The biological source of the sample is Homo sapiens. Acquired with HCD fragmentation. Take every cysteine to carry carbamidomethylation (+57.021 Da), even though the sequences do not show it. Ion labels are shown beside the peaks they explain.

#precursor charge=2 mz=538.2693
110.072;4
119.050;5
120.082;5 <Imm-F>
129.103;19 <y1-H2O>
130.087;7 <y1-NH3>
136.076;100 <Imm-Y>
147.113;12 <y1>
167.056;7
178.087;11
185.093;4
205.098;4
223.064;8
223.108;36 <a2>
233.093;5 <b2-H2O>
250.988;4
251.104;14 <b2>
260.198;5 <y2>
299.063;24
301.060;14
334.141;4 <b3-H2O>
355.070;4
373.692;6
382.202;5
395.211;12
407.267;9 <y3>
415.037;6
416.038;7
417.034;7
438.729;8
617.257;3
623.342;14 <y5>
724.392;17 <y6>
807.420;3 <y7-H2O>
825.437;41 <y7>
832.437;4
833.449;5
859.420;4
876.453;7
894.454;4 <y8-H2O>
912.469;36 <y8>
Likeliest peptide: YSTTTDFIK (prob. 99%)
Molecular formula: C49H74N10O17
Monoisotopic mass: 1074.5233 Da
Precursor error: +0.7 ppm
Intensity explained: 67%
Protein match: Isocitrate dehydrogenase [NAD] subunit beta, mitochondrial (IDH3B, O43837)
Location: 366-374
Species: Homo sapiens
Measured neutral mass: 1074.524 Da
Order not shown by the fragments: T5-D6